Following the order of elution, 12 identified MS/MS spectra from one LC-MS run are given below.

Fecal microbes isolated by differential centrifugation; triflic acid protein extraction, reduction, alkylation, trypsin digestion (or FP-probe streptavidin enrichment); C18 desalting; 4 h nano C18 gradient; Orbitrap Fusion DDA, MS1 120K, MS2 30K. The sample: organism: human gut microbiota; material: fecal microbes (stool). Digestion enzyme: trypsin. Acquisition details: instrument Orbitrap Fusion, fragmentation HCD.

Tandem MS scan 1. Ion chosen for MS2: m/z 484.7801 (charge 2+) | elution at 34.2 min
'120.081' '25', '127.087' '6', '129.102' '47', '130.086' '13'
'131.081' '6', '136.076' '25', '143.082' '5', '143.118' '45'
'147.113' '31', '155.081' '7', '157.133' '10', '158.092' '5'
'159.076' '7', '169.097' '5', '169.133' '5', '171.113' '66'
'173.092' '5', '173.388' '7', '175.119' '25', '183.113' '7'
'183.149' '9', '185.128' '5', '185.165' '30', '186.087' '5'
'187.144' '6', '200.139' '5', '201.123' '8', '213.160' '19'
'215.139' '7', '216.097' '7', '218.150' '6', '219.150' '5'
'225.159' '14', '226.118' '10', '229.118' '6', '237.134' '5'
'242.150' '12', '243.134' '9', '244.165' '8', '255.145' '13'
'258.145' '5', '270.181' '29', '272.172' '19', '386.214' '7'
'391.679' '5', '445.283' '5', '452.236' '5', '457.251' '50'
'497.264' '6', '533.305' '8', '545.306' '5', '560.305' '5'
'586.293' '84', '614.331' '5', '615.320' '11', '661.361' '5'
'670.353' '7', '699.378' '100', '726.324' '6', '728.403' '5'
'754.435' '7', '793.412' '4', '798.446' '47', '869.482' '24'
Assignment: VAVLEANPR (0.99)
Modified residues: none; Theoretical neutral mass: 967.5451 Da; Explained intensity: 59%; Order taken from the database: none
Assigned peaks: 143.118 (a2), 158.092 (y1-NH3), 171.113 (b2), 175.119 (y1), 185.165 (internal VL-CO), 186.087 (internal AN), 213.160 (internal VL), 215.139 (internal LE-CO), 243.134 (internal LE), 255.145 (y2-NH3), 270.181 (b3), 272.172 (y2), 386.214 (y3), 457.251 (y4), 586.293 (y5), 699.378 (y6), 798.446 (y7), 869.482 (y8)

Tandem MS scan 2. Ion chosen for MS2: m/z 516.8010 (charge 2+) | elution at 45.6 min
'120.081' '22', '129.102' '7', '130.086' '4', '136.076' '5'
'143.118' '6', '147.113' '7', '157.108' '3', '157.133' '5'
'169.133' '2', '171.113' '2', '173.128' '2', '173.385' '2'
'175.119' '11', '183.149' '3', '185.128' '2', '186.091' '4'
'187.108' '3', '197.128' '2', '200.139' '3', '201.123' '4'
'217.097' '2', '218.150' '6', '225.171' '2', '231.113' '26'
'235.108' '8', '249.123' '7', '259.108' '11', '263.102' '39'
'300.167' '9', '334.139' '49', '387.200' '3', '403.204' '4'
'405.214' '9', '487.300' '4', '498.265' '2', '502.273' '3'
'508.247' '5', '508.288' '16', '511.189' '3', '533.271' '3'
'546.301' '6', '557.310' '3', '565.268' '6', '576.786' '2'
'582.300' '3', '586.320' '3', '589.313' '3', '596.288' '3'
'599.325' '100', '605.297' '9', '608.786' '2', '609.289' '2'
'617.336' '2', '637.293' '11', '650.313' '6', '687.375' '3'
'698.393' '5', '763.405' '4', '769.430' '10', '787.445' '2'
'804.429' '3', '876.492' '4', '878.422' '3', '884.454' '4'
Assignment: RIFELQAR (0.98)
Modified residues: none; Theoretical neutral mass: 1031.5876 Da; Explained intensity: 16%; Order taken from the database: F3-E4, L5-Q6
Assigned peaks: 120.081 (Imm-F), 157.108 (y1-H2O), 175.119 (y1), 487.300 (y4), 508.288 (prec-NH3^2), 546.301 (b4), 763.405 (y6), 769.430 (b6-H2O), 787.445 (b6), 876.492 (y7)

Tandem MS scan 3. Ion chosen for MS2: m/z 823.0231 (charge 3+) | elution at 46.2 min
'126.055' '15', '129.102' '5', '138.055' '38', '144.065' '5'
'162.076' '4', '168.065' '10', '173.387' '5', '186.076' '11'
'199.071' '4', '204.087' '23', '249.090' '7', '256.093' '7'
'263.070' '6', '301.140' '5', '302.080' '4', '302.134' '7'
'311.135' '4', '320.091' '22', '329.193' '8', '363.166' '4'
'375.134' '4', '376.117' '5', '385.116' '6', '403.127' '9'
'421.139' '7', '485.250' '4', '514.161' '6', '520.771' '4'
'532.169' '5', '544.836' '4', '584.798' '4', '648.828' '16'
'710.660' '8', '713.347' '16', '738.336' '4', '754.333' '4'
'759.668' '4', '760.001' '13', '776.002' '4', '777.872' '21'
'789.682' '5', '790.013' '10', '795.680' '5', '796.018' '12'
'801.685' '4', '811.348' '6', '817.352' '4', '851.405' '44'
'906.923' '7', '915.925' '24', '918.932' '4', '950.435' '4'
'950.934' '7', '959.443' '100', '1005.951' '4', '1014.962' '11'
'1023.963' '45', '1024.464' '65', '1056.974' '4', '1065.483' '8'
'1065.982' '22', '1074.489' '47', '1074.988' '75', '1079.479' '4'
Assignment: GDM[Oxidation]TESEFEEQQAQQNNRPGR (0.99)
Modified residues: oxidation on M3; Theoretical neutral mass: 2466.0466 Da; Explained intensity: 71%; Order taken from the database: G1-M3, Q14-R18, P19-R21
Assigned peaks: 249.090 (internal M[Oxidation]T), 256.093 (b3-CH4SO), 263.070 (internal DM[Oxidation]), 302.080 (b3-H2O), 320.091 (b3), 329.193 (y3), 403.127 (b4-H2O), 421.139 (b4), 485.250 (y8^2), 520.771 (y9^2), 532.169 (b5-H2O), 584.798 (y10^2), 648.828 (y11^2), 713.347 (y12^2), 777.872 (y13^2), 801.685 (prec-CH4SO^3), 817.352 (prec-NH3^3), 851.405 (y14^2), 906.923 (y15-H2O^2), 915.925 (y15^2), 950.435 (y16-H2O^2), 950.934 (y16-NH3^2), 959.443 (y16^2), 1014.962 (y17-H2O^2), 1023.963 (y17^2), 1024.464 (y17^2 isotope), 1065.483 (y18-H2O^2), 1065.982 (y18-NH3^2), 1074.489 (y18^2), 1074.988 (y18^2 isotope)

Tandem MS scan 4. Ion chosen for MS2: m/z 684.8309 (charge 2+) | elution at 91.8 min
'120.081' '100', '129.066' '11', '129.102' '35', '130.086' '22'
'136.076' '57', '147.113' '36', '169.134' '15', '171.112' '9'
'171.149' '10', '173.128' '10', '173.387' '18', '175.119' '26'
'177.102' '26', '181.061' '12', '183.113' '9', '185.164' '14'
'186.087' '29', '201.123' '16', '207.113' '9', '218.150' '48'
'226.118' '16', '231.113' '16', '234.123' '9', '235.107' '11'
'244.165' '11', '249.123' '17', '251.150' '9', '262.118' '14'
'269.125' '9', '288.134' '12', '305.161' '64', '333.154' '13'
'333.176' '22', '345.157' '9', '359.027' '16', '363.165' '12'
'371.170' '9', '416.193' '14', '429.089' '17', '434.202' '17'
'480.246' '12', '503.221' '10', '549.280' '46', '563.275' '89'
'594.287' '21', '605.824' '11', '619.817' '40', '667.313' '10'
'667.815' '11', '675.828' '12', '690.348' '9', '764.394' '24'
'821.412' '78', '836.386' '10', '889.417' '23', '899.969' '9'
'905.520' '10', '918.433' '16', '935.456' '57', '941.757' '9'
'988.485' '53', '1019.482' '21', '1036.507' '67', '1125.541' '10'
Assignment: AGGFTNGGLNFDAK (0.99)
Modified residues: none; Theoretical neutral mass: 1367.6470 Da; Explained intensity: 57%; Order taken from the database: A1-G2, G8-L9
Assigned peaks: 120.081 (Imm-F), 129.066 (b2), 129.102 (y1-H2O), 130.086 (y1-NH3), 147.113 (y1), 171.112 (internal GL), 186.087 (b3), 201.123 (y2-NH3), 218.150 (y2), 231.113 (internal FT-H2O), 234.123 (internal NF-CO), 249.123 (internal FT), 262.118 (internal NF), 305.161 (a4), 333.154 (b4), 333.176 (y3), 345.157 (internal FTN-H2O), 363.165 (internal FTN), 416.193 (b5-H2O), 434.202 (b5), 480.246 (y4), 594.287 (y5), 675.828 (prec-H2O^2), 690.348 (y6-NH3), 764.394 (y7), 821.412 (y8), 889.417 (b10), 918.433 (y9-NH3), 935.456 (y9), 1019.482 (y10-NH3), 1036.507 (y10)

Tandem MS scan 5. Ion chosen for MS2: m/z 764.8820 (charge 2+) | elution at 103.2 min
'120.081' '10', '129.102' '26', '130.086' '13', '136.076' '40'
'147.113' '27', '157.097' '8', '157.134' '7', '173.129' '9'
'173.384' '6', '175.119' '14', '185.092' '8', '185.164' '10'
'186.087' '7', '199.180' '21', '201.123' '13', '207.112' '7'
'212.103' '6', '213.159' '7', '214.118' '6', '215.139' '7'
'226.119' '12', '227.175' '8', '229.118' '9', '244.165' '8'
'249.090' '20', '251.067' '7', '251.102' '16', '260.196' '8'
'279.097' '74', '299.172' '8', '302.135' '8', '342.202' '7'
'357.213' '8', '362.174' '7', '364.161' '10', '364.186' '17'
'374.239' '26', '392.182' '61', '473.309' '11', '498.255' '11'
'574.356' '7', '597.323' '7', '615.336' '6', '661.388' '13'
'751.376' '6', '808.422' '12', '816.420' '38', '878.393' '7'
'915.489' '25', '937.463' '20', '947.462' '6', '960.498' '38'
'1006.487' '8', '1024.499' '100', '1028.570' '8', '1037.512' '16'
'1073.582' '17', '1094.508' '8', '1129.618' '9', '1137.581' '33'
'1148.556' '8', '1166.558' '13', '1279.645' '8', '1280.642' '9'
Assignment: YDIISEM[Oxidation]STVNIK (0.99)
Modified residues: oxidation on M7; Theoretical neutral mass: 1527.7491 Da; Explained intensity: 64%; Order taken from the database: Y1-D2
Assigned peaks: 129.102 (y1-H2O), 130.086 (y1-NH3), 136.076 (Imm-Y), 147.113 (y1), 173.129 (internal IS-CO), 199.180 (internal II-CO), 201.123 (internal IS), 214.118 (internal VN), 227.175 (internal II), 229.118 (internal DI), 251.102 (a2), 260.196 (y2), 279.097 (b2), 342.202 (internal DII), 357.213 (y3-NH3), 364.186 (a3), 374.239 (y3), 392.182 (b3), 473.309 (y4), 574.356 (y5), 661.388 (y6), 808.422 (y7), 937.463 (y8), 960.498 (y9-CH4SO), 1006.487 (y9-H2O), 1024.499 (y9), 1073.582 (y10-CH4SO), 1137.581 (y10)

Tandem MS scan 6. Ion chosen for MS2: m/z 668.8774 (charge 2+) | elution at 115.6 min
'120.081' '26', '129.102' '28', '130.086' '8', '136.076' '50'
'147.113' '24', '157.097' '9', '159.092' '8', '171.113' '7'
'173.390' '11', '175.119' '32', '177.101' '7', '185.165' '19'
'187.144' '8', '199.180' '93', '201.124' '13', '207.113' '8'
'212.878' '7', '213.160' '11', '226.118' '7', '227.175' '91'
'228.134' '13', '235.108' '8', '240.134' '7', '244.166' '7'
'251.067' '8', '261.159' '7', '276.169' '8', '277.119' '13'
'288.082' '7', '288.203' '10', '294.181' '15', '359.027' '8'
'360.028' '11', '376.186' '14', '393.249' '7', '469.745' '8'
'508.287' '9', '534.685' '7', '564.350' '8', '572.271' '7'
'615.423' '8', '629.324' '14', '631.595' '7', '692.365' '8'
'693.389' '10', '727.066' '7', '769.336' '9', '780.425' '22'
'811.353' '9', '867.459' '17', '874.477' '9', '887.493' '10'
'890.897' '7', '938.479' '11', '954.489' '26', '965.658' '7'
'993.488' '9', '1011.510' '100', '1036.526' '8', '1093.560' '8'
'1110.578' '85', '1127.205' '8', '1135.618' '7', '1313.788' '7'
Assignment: LLVGSSSEYILR (0.99)
Modified residues: none; Theoretical neutral mass: 1335.7398 Da; Explained intensity: 58%; Order taken from the database: Y9-I10
Assigned peaks: 129.102 (internal VG-CO), 136.076 (Imm-Y), 157.097 (internal VG), 175.119 (y1), 185.165 (internal LV-CO), 199.180 (a2), 213.160 (internal LV), 227.175 (b2), 288.203 (y2), 564.350 (y4), 693.389 (y5), 780.425 (y6), 867.459 (y7), 954.489 (y8), 1011.510 (y9), 1093.560 (y10-NH3), 1110.578 (y10)

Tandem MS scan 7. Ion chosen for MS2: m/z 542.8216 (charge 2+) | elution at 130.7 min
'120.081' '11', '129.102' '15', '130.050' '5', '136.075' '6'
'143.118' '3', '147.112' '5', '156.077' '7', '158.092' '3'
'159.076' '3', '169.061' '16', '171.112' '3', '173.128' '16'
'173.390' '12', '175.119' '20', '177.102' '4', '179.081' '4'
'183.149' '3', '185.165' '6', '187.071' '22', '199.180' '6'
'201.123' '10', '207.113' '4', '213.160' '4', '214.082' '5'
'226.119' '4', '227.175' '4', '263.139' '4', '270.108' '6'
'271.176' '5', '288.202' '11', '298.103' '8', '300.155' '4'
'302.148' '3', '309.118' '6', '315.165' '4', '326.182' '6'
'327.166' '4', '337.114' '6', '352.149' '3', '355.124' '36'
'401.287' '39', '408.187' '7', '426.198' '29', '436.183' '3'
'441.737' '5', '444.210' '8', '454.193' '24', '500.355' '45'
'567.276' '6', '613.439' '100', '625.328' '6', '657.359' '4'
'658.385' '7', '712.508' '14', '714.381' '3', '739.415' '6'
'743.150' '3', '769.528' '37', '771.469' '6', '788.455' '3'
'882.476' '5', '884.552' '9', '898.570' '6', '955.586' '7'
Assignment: EGEGVIVLLR (0.99)
Modified residues: none; Theoretical neutral mass: 1083.6288 Da; Explained intensity: 61%; Order taken from the database: none
Assigned peaks: 158.092 (y1-NH3), 159.076 (a2), 169.061 (b2-H2O), 175.119 (y1), 185.165 (internal VI-CO), 187.071 (b2), 199.180 (internal LL-CO), 213.160 (internal VI), 227.175 (internal LL), 271.176 (y2-NH3), 288.202 (y2), 298.103 (b3-H2O), 355.124 (b4-H2O), 401.287 (y3), 454.193 (b5-H2O), 500.355 (y4), 567.276 (b6-H2O), 613.439 (y5), 712.508 (y6), 769.528 (y7), 898.570 (y8), 955.586 (y9)

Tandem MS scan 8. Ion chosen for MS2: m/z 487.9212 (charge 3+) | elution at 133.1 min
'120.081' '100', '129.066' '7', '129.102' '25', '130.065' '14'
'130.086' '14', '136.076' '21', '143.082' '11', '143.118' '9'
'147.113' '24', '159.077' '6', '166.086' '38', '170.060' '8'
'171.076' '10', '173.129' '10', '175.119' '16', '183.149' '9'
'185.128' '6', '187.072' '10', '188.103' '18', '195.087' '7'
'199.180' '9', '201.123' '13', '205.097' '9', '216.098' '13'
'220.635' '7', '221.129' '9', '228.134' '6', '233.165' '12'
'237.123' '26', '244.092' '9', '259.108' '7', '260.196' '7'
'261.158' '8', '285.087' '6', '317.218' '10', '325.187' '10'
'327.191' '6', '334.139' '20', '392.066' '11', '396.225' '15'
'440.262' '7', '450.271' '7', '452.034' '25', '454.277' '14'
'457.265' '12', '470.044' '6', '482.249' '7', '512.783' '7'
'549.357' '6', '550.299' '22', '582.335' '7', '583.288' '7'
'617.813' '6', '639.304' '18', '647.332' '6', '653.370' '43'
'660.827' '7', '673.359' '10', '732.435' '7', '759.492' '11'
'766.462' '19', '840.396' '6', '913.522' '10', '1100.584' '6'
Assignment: NTFGEFLAQHGLK (0.99)
Modified residues: none; Theoretical neutral mass: 1460.7412 Da; Explained intensity: 44%; Order taken from the database: N1-T2, G4-E5
Assigned peaks: 120.081 (Imm-F), 129.102 (y1-H2O), 130.086 (y1-NH3), 147.113 (y1), 188.103 (a2), 216.098 (b2), 260.196 (y2), 317.218 (y3), 327.191 (y6^2), 334.139 (internal FGE), 454.277 (y4), 457.265 (y8^2), 482.249 (prec-NH3^3), 512.783 (y9-H2O^2), 550.299 (y10^2), 582.335 (y5), 653.370 (y6), 766.462 (y7), 913.522 (y8)

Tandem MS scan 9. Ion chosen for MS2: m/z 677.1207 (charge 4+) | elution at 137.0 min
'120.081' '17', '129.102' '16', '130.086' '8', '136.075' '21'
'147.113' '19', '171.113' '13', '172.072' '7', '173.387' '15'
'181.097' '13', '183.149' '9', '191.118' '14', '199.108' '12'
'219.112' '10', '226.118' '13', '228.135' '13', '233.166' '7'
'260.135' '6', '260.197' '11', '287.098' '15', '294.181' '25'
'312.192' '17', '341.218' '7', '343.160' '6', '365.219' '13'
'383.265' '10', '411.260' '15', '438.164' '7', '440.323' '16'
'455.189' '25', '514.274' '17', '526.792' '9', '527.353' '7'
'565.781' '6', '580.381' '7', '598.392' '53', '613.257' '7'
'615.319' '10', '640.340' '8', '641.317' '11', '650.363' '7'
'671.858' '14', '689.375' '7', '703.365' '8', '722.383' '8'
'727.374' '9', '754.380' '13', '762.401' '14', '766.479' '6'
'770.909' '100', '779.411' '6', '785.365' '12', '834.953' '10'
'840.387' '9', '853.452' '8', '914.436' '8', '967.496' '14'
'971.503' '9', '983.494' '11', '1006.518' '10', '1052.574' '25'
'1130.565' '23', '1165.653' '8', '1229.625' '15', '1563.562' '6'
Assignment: KVVISAPAGNDLPTIVYNVNHNELK (0.99)
Modified residues: none; Theoretical neutral mass: 2704.4548 Da; Explained intensity: 71%; Order taken from the database: K1-I4, P7-A8, G9-D11, H21-E23
Assigned peaks: 129.102 (y1-H2O), 130.086 (y1-NH3), 136.075 (Imm-Y), 147.113 (y1), 171.113 (internal PT-CO), 172.072 (internal GN), 181.097 (internal PT-H2O), 199.108 (internal PT), 226.118 (internal PAG), 260.197 (y2), 287.098 (internal GND), 294.181 (internal LPT-H2O), 312.192 (internal LPT), 343.160 (internal NDL), 411.260 (internal PTIV), 440.323 (b4), 455.189 (internal PAGND), 514.274 (y13^3), 526.792 (b11^2), 527.353 (b5), 565.781 (y9^2), 580.381 (b6-H2O), 598.392 (b6), 615.319 (y10^2), 640.340 (y5), 671.858 (y11^2), 703.365 (y19^3), 722.383 (y12^2), 754.380 (y6), 762.401 (y13-NH3^2), 766.479 (b8), 770.909 (y13^2), 853.452 (y7), 967.496 (y8), 1052.574 (b11), 1130.565 (y9), 1165.653 (b12), 1229.625 (y10)

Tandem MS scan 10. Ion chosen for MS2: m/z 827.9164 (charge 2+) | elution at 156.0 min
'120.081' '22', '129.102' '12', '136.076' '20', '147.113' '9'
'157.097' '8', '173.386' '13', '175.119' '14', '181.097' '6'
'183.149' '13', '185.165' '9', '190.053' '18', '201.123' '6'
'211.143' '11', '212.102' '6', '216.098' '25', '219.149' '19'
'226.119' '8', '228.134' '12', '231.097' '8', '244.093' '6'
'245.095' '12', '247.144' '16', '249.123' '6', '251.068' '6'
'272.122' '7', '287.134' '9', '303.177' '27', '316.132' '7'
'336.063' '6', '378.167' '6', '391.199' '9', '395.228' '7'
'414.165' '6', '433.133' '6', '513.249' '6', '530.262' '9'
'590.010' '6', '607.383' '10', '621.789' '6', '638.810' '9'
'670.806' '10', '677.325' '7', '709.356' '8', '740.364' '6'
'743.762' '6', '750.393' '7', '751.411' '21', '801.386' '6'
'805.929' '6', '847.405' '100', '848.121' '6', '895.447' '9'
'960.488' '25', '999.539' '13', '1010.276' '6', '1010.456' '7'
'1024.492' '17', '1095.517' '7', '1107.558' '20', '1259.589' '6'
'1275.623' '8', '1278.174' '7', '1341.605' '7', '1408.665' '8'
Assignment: VFATEFLPGQFDQR (0.90)
Modified residues: none; Theoretical neutral mass: 1653.8151 Da; Explained intensity: 36%; Order taken from the database: V1-F2, A3-E5, P8-D12
Assigned peaks: 120.081 (Imm-F), 175.119 (y1), 219.149 (a2), 247.144 (b2), 303.177 (y2), 378.167 (internal TEF), 530.262 (b5-H2O), 677.325 (b6-H2O), 847.405 (y7), 960.488 (y8), 1107.558 (y9)

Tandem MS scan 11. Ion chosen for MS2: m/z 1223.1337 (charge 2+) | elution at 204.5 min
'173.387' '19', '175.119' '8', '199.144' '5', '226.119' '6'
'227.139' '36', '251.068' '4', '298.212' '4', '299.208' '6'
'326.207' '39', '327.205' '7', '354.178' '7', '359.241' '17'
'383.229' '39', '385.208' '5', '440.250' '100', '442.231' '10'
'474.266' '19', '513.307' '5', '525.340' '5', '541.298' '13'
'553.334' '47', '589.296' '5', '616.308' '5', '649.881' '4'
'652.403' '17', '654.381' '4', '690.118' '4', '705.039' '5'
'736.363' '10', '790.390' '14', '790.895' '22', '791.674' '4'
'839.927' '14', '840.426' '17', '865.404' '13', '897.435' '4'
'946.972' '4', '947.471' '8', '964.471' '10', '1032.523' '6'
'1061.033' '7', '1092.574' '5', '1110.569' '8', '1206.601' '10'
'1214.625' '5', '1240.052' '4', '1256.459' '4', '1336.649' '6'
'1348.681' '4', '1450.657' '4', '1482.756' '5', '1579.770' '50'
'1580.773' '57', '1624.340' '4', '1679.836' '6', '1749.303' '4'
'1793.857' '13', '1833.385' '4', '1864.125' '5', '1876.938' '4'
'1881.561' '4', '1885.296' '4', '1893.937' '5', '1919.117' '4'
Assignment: [Acetyl]-AIVGGLVDVPFENKVEFDDLAR (0.99)
Modified residues: acetylation on the N-terminus; Theoretical neutral mass: 2444.2587 Da; Explained intensity: 77%; Order taken from the database: A1-I2, P10-E12, L20-A21
Assigned peaks: 175.119 (y1), 199.144 (a2), 227.139 (b2), 298.212 (a3), 326.207 (b3), 327.205 (internal IVGG), 359.241 (y3), 383.229 (b4), 385.208 (internal GLVD), 440.250 (b5), 474.266 (y4), 525.340 (a6), 553.334 (b6), 589.296 (y5), 616.308 (internal PFENK), 652.403 (b7), 736.363 (y6), 790.390 (y13^2), 790.895 (y13^2 isotope), 839.927 (y14^2), 840.426 (y14^2 isotope), 865.404 (y7), 897.435 (y15^2), 946.972 (y16^2), 947.471 (y16^2 isotope), 964.471 (y8), 1092.574 (y9), 1206.601 (y10), 1214.625 (prec-NH3^2), 1579.770 (y13), 1580.773 (y13 isotope), 1793.857 (y15)

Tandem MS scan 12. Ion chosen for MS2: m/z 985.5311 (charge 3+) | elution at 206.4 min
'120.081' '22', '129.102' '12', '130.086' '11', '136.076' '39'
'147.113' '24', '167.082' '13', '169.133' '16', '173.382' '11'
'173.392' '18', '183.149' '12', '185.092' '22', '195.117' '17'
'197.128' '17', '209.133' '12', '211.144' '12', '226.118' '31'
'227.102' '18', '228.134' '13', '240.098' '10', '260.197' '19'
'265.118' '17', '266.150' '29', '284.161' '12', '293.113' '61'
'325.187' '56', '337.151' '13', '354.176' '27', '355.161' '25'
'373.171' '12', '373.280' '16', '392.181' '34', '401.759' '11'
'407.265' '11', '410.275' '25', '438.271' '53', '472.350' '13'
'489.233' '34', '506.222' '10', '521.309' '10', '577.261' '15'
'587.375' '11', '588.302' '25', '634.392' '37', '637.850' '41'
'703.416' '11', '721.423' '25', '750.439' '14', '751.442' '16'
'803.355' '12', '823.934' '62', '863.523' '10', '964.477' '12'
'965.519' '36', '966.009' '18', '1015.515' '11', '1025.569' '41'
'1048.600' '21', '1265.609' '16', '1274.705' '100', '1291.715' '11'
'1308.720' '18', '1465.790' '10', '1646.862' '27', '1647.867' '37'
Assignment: YEVPVPLNIPSVPSSTPEGQLYDVLIK (0.99)
Modified residues: none; Theoretical neutral mass: 2953.5688 Da; Explained intensity: 73%; Order taken from the database: Y1-E2, P6-I9, P10-V12, P13-T16, P17-E18, G19-Q20
Assigned peaks: 129.102 (y1-H2O), 130.086 (y1-NH3), 136.076 (Imm-Y), 147.113 (y1), 167.082 (internal PS-H2O), 169.133 (internal VP-CO), 183.149 (internal PL-CO), 185.092 (internal PS), 197.128 (internal VP), 211.144 (internal PL), 227.102 (internal PE), 228.134 (internal LN), 260.197 (y2), 265.118 (a2), 266.150 (internal PSV-H2O), 284.161 (internal PSV), 293.113 (b2), 325.187 (internal PLN), 373.171 (internal PSST), 373.280 (y3), 392.181 (b3), 407.265 (internal PVPL), 438.271 (internal PLNI), 472.350 (y4), 489.233 (b4), 521.309 (internal PVPLN), 587.375 (y5), 588.302 (b5), 634.392 (internal PVPLNI), 637.850 (y11^2), 750.439 (y6), 823.934 (y15^2), 863.523 (y7), 965.519 (y18^2), 1025.569 (b9), 1048.600 (y9), 1274.705 (y11), 1308.720 (b12), 1646.862 (y15), 1647.867 (y15 isotope)